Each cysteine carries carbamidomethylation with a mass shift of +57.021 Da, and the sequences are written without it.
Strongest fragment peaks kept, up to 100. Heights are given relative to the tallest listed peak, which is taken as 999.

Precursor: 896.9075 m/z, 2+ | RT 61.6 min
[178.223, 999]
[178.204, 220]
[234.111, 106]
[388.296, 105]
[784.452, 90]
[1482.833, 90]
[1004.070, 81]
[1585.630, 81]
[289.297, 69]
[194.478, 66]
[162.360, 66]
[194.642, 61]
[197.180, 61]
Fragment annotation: 234.111 is y2; 784.452 is b6
Likeliest peptide: DTK[GG]VLIEDTDDEANT [0.60] / something else [0.40]

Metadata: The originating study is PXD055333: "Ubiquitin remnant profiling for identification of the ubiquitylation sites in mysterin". Species of origin: Homo sapiens. Sample details: strain: HEK293T; material: cells; extract: K-ε-GG ubiquitin remnant peptide enrichment. Protease for the digest: trypsin. Instrument: Orbitrap Fusion Lumos; fragmentation: HCD.